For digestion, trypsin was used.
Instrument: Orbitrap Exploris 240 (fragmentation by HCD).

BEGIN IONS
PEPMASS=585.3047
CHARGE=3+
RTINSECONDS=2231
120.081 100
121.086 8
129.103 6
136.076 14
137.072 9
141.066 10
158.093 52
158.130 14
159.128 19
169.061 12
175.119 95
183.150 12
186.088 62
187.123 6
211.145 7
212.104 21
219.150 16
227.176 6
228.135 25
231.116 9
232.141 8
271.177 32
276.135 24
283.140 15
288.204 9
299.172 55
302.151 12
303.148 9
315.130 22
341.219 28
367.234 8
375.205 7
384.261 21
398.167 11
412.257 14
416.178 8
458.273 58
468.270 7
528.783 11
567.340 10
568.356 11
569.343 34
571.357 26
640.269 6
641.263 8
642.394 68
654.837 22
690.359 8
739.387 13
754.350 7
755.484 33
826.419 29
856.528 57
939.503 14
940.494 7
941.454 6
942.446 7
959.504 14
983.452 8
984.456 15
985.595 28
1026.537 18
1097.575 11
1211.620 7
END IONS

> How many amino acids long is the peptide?
A total of 18 residues.

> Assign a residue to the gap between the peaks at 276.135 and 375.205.
Difference 99.070, in line with valine (V) (residue mass 99.068).

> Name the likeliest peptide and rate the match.
GAFVAPNASLSGDVHVGR 0.99

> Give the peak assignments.
120.081	F immonium
175.119	y1
158.093	y1-NH3
826.419	y8
276.135	b3
654.837	y13 2+
1026.537	y10
283.140	internal-APN
939.503	y9
739.387	y7
1097.575	y11
567.340	y5
690.359	y14 2+
232.141	y2
121.086	F immonium iso1
1211.620	y12
468.270	y4
375.205	b4

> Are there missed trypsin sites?
None were missed.

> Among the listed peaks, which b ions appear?
b3 and b4.

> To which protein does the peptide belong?
Gamma carbonic anhydrase 3, mitochondrial (GAMMACA3, Q94AU7), residues 58 to 75.